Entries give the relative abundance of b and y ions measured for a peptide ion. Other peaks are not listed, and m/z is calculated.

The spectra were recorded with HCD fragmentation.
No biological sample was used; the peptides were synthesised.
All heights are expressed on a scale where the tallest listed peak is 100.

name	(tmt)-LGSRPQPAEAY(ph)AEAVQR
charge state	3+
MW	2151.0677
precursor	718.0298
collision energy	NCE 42
|| peak_mz || norm. int. % || ion ||
|| 175.12 || 100 || y1 ||
|| 303.18 || 25 || y2 ||
|| 322.21 || 18 || b4²⁺ ||
|| 343.25 || 24 || b1 ||
|| 370.73 || 4 || b5²⁺ ||
|| 400.28 || 14 || b2 ||
|| 402.25 || 18 || y3 ||
|| 434.76 || 14 || b6²⁺ ||
|| 473.28 || 44 || y4 ||
|| 483.29 || 6 || b7²⁺ ||
|| 487.31 || 14 || b3 ||
|| 518.81 || 17 || b8²⁺ ||
|| 583.33 || 44 || b9²⁺ ||
|| 602.33 || 9 || y5 ||
|| 618.85 || 58 || b10²⁺ ||
|| 642.78 || 5 || y11²⁺ ||
|| 643.41 || 13 || b4 ||
|| 673.36 || 24 || y6 ||
|| 740.36 || 38 || b11²⁺ ||
|| 775.88 || 30 || b12²⁺ ||
|| 840.40 || 38 || b13²⁺ ||
|| 868.52 || 8 || b6 ||
|| 875.92 || 11 || b14²⁺ ||
|| 905.42 || 8 || y16²⁺ ||
|| 916.39 || 11 || y7 ||
|| 925.46 || 6 || b15²⁺ ||
|| 987.43 || 19 || y8 ||
|| 989.49 || 8 || b16²⁺ ||
|| 1284.56 || 18 || y11 ||
$$$$

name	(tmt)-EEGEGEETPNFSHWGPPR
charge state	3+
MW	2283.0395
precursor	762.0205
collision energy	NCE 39
|| peak_mz || norm. int. % || ion ||
|| 175.12 || 21 || y1 ||
|| 272.17 || 10 || y2 ||
|| 359.21 || 29 || b1 ||
|| 369.22 || 36 || y3 ||
|| 375.20 || 15 || y6²⁺ ||
|| 418.71 || 4 || y7²⁺ ||
|| 426.25 || 96 || y4 ||
|| 488.26 || 35 || b2 ||
|| 492.25 || 5 || y8²⁺ ||
|| 545.28 || 27 || b3 ||
|| 549.27 || 6 || y9²⁺ ||
|| 597.79 || 19 || y10²⁺ ||
|| 612.33 || 81 || y5 ||
|| 648.32 || 2 || y11²⁺ ||
|| 674.32 || 69 || b4 ||
|| 731.34 || 67 || b5 ||
|| 749.38 || 41 || y6 ||
|| 836.42 || 46 || y7 ||
|| 860.38 || 100 || b6 ||
|| 983.48 || 27 || y8 ||
|| 989.43 || 76 || b7 ||
|| 1090.47 || 33 || b8 ||
|| 1097.53 || 19 || y9 ||
|| 1194.58 || 68 || y10 ||
|| 1295.63 || 4 || y11 ||
|| 1301.57 || 6 || b10 ||
$$$$

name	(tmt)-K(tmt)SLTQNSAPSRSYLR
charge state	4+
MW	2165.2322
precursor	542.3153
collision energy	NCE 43
|| peak_mz || norm. int. % || ion ||
|| 175.12 || 100 || y1 ||
|| 288.20 || 8 || y2 ||
|| 294.22 || 14 || b1²⁺ ||
|| 337.73 || 29 || b2²⁺ ||
|| 347.70 || 1 || y5²⁺ ||
|| 394.28 || 40 || b3²⁺ ||
|| 439.75 || 10 || y7²⁺ ||
|| 444.80 || 50 || b4²⁺ ||
|| 451.27 || 5 || y3 ||
|| 475.26 || 6 || y8²⁺ ||
|| 508.83 || 68 || b5²⁺ ||
|| 518.78 || 7 || y9²⁺ ||
|| 538.30 || 33 || y4 ||
|| 543.65 || 4 || b11³⁺ ||
|| 565.85 || 60 || b6²⁺ ||
|| 572.66 || 5 || b12³⁺ ||
|| 575.80 || 9 || y10²⁺ ||
|| 609.37 || 25 || b7²⁺ ||
|| 627.02 || 5 || b13³⁺ ||
|| 639.83 || 8 || y11²⁺ ||
|| 644.88 || 7 || b8²⁺ ||
|| 664.71 || 8 || b14³⁺ ||
|| 674.46 || 2 || b2 ||
|| 690.35 || 12 || y12²⁺ ||
|| 746.90 || 3 || y13²⁺ ||
|| 781.43 || 2 || y6 ||
|| 790.41 || 12 || y14²⁺ ||
|| 878.48 || 3 || y7 ||
|| 888.59 || 3 || b4 ||
|| 940.03 || 2 || b13²⁺ ||
$$$$

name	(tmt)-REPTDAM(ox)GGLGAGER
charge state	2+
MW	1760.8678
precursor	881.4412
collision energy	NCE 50
|| peak_mz || norm. int. % || ion ||
|| 175.12 || 100 || y1 ||
|| 304.16 || 8 || y2 ||
|| 361.18 || 8 || y3 ||
|| 386.27 || 59 || b1 ||
|| 432.22 || 9 || y4 ||
|| 489.24 || 16 || y5 ||
|| 515.31 || 20 || b2 ||
|| 602.33 || 6 || y6 ||
|| 612.37 || 5 || b3 ||
|| 659.35 || 12 || y7 ||
|| 713.41 || 8 || b4 ||
|| 716.37 || 31 || y8 ||
|| 828.44 || 43 || b5 ||
|| 899.48 || 7 || b6 ||
$$$$

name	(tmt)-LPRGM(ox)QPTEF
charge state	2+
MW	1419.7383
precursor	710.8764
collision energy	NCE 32
|| peak_mz || norm. int. % || ion ||
|| 166.09 || 11 || y1 ||
|| 295.13 || 6 || y2 ||
|| 343.25 || 89 || b1 ||
|| 396.18 || 5 || y3 ||
|| 400.74 || 10 || b5²⁺ ||
|| 464.77 || 17 || b6²⁺ ||
|| 493.23 || 59 || y4 ||
|| 513.29 || 8 || b7²⁺ ||
|| 563.82 || 24 || b8²⁺ ||
|| 628.34 || 100 || b9²⁺ ||
|| 800.47 || 6 || b5 ||
|| 928.52 || 17 || b6 ||
|| 1078.50 || 68 || y9 ||
|| 1126.62 || 6 || b8 ||
$$$$

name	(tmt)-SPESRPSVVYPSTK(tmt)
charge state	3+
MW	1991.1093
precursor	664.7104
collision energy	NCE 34
|| peak_mz || norm. int. % || ion ||
|| 317.20 || 83 || b1 ||
|| 331.21 || 42 || y4²⁺ ||
|| 376.28 || 27 || y1 ||
|| 393.72 || 71 || b5²⁺ ||
|| 412.74 || 16 || y5²⁺ ||
|| 477.32 || 17 || y2 ||
|| 485.76 || 7 || b7²⁺ ||
|| 535.30 || 13 || b8²⁺ ||
|| 543.30 || 67 || b3 ||
|| 564.36 || 22 || y3 ||
|| 584.83 || 29 || b9²⁺ ||
|| 603.85 || 1 || y9²⁺ ||
|| 630.33 || 7 || b4 ||
|| 661.41 || 100 || y4 ||
|| 666.36 || 32 || b10²⁺ ||
|| 681.90 || 1 || y10²⁺ ||
|| 714.89 || 3 || b11²⁺ ||
|| 725.42 || 50 || y11²⁺ ||
|| 758.40 || 3 || b12²⁺ ||
|| 786.43 || 2 || b5 ||
|| 808.93 || 2 || b13²⁺ ||
|| 824.47 || 19 || y5 ||
|| 838.46 || 20 || y13²⁺ ||
|| 883.48 || 5 || b6 ||
|| 923.54 || 6 || y6 ||
|| 1168.65 || 3 || b9 ||
|| 1206.69 || 6 || y9 ||
|| 1331.72 || 3 || b10 ||
$$$$